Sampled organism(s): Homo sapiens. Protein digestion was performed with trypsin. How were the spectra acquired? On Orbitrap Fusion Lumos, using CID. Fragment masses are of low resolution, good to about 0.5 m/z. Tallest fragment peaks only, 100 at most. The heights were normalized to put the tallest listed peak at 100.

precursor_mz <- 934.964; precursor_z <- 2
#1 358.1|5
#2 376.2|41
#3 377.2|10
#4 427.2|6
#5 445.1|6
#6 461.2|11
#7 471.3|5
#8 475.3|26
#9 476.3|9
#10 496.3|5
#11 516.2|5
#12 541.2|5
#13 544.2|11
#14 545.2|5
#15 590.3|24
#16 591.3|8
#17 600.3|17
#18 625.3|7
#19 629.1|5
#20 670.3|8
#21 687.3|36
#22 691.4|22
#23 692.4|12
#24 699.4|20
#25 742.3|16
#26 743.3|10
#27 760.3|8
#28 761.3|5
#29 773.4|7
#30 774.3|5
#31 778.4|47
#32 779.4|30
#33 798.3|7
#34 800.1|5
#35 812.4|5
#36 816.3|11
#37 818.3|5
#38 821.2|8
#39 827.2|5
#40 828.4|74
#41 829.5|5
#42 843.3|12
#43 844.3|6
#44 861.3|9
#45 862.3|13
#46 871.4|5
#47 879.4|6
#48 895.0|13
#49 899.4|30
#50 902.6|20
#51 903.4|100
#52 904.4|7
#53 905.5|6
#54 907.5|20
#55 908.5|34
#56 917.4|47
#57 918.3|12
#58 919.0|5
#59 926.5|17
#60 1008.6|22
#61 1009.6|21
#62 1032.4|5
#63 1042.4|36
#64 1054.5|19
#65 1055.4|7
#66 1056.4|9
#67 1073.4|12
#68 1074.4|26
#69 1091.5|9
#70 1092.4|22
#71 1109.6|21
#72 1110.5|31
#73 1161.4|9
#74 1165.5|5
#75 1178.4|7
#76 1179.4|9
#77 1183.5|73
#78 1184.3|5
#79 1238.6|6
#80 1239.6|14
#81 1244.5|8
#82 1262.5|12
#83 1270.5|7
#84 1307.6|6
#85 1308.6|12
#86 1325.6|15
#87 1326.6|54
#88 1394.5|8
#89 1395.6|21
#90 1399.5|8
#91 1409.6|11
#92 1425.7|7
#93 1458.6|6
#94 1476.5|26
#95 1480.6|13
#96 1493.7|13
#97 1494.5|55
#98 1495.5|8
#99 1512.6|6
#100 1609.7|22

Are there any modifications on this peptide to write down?
Yes, the peptide bears a TMT 6/10/11-plex tag on K15.

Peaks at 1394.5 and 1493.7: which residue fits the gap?
The gap amounts to 99.2; the matching residue is valine (V) at residue mass 99.1.

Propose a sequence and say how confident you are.
#1 DLSEVSETTESTDVK(tmt) | 0.99

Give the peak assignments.
y1 376.2 | y1 M+1 377.2 | b4-H2O 427.2 | b4 445.1 | y2 475.3 | y2 M+1 476.3 | a5 516.2 | b5 544.2 | b5 M+1 545.2 | y3 590.3 | y3 M+1 591.3 | y4 691.4 | y4 M+1 692.4 | b7-H2O 742.3 | b7-H2O M+1 743.3 | b7 760.3 | y5 778.4 | y5 M+1 779.4 | b8-H2O 843.3 | b8 861.3 | y6 907.5 | y7 1008.6 | b10-H2O 1073.4 | b10 1091.5 | y8 1109.6 | b11 1178.4 | y9 1238.6 | y10-H2O 1307.6 | y10-NH3 1308.6 | y10 1325.6 | b13 1394.5 | b14 1493.7

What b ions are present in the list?
b4, b5, b7, b8, b10, b11, b13 and b14.

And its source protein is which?
N-alpha-acetyltransferase 10 (NAA10, P41227), residues 211 to 225.

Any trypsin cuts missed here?
None.